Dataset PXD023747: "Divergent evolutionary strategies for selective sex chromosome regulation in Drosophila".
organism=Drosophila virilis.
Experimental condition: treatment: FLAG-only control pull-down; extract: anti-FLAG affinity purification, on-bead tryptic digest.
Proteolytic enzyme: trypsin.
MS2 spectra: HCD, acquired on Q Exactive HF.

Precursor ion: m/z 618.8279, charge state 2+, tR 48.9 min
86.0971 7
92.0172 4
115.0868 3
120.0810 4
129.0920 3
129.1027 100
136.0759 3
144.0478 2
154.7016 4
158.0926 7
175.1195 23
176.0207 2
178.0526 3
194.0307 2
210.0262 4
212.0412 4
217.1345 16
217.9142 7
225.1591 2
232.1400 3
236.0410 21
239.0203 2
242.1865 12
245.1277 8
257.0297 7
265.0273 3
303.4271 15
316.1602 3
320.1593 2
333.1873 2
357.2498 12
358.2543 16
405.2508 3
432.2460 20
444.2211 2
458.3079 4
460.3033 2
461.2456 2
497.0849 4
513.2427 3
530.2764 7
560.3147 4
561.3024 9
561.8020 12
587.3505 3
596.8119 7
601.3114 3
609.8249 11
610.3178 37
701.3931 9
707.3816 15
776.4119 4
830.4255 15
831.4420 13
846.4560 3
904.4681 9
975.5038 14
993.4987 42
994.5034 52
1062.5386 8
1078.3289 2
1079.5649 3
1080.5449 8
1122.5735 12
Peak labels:
120.0810	immonium F
158.0926	y1-17
175.1195	y1
217.1345	a2
232.1400	y2
245.1277	b2
316.1602	y3-17
333.1873	y3
432.2460	y7(2+)
444.2211	y4-17
461.2456	y4
513.2427	b4-17
530.2764	b4
560.3147	y5
561.3024	y9-18(2+)
561.8020	y9-18(2+) isotope
609.8249	p-18(2+)
610.3178	p-17(2+)
707.3816	y6
776.4119	b6
846.4560	y7-17
904.4681	b7
975.5038	y8-17
1062.5386	b9
1122.5735	y9-17
Best hit: PFERFVQTGR
Confidence: confident, 99%
Next best: none found
Molecular formula: C56H85N17O15
Error: +0.1 ppm
Matched intensity: 36%
Backbone bonds with an ion: 8 of 9
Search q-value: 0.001
Organism: Drosophila virilis
Observed mass: 1235.641 Da
Order not fixed by the main ion series: P1-F2